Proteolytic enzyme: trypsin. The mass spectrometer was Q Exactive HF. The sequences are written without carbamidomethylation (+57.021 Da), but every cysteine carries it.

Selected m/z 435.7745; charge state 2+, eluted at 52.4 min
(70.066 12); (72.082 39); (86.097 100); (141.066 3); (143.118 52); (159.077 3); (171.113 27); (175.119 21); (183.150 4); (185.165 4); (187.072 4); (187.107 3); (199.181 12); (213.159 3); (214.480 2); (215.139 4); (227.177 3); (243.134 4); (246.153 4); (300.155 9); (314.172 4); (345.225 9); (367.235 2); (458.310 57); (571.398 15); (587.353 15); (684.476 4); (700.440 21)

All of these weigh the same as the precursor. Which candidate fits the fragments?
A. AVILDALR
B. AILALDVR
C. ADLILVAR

Choose C, ADLILVAR. Matched b and y ions: 4 for A, 1 for B and 8 for C.

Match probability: 0.99
Assignments: 72.082: imm V, 86.097: imm L/I, 143.118: internal-VA-CO, 159.077: a2, 171.113: internal-VA, 175.119: y1, 185.165: internal-LV-CO, 187.072: b2, 199.181: internal-LI-CO, 213.159: internal-LV, 227.177: internal-LI, 246.153: y2, 300.155: b3, 345.225: y3, 458.310: y4, 571.398: y5, 684.476: y6